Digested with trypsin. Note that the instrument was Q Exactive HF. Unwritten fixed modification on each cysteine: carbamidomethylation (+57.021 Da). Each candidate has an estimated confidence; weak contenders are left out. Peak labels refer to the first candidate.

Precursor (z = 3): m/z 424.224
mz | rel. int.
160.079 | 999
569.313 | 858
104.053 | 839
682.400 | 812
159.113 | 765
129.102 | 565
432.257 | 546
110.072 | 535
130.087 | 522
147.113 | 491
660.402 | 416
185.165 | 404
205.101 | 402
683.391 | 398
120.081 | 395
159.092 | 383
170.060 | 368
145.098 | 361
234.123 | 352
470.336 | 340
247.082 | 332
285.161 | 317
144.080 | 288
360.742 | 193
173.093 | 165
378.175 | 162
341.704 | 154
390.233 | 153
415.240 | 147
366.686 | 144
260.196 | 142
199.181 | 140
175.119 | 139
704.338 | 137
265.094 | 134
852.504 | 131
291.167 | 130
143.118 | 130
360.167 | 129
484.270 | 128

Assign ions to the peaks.
175.12 (y1 +R) | 432.26 (y4 +TVG) | 569.31 (y5 +H) | 285.16 (y5^2+) | 682.40 (y6 +L) | 341.70 (y6^2+) | 852.50 (y8 +GI) | 484.27 (y9^2+ +D) | 205.10 (a2) | 104.05 (M immonium) | 110.07 (H immonium)

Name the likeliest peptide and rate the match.
MTADGILHTVGR, probability 99%